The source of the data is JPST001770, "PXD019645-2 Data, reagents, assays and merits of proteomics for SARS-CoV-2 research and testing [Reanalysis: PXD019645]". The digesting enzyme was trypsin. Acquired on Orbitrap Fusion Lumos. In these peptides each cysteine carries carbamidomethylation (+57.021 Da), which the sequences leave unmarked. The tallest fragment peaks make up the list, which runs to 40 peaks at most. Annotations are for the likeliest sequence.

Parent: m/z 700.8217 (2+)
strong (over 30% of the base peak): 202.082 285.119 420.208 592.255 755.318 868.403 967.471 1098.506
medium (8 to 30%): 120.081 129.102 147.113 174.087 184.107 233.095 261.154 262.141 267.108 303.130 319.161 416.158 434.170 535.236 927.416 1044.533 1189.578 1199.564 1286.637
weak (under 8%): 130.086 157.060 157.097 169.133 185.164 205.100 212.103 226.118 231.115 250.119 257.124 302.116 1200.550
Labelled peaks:
ion	m/z
y1	147.113
y2	262.141
y3	319.161
y4	420.208
y5	535.236
y6	592.255
y7	755.318
y8	868.403
y9	967.471
y10	1098.506
y11	1199.564
b2	202.082
b3	303.130
b4	434.170
y1-H2O	129.102
y1-NH3	130.086
b3-H2O	285.119
b4-H2O	416.158
a2	174.087
internal TM-CO	205.100
internal MV	231.115
internal TM	233.095
Proposed peptide: NSTMVLYGDTGDK (high, 99%)
Modifications: none; Monoisotopic mass: 1399.6289 Da; Mass error: -0.1 ppm; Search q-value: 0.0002; Observed mass: 1399.629 Da